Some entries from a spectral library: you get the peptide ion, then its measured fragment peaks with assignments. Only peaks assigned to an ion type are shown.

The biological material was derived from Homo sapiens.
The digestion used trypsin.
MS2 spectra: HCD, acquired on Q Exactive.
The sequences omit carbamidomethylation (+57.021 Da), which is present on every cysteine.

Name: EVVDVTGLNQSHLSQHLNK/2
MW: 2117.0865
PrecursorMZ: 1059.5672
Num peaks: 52
147.1141 11 y1
201.1256 34 a2
215.1048 16 int. VD
229.1208 51 b2
261.1588 47 y2
310.1788 11 b3-18
314.1728 10 int. VVD
316.1521 10 int. DVT
328.1884 12 b3
374.2462 20 y3
425.2060 29 b4-18
443.2193 66 b4
511.3048 28 y4
542.2840 18 b5
625.3157 12 b6-18
639.3546 11 y5
643.3399 10 b6
682.3353 12 b7-18
700.3466 10 b7
726.3964 46 y6
738.4001 24 y13^2
780.3912 10 y14-17^2
788.9227 32 y14^2
813.4200 12 b8
829.9484 9 y15-17^2
838.4592 44 y15^2
839.4816 30 y7
864.4344 10 b16-17^2
872.9258 27 b16^2
887.4529 14 y16-17^2
895.9789 30 y16^2
929.4650 15 b17^2
936.9995 10 y17-17^2
945.4915 37 y17^2
976.5388 30 y8
977.5112 14 b18-18^2
986.4861 27 b18^2
1037.5056 9 b10-18
1050.5273 100 parent-18^2
1063.5829 35 y9
1191.6373 17 y10
1279.6124 14 b12
1288.6326 15 y11-17
1305.6780 58 y11
1392.6880 19 b13
1418.7283 22 y12
1458.7297 16 y13-17
1475.7565 65 y13
1479.7281 10 b14
1576.7922 93 y14
1607.7753 16 b15
1675.8585 12 y15
ID confidence: 99%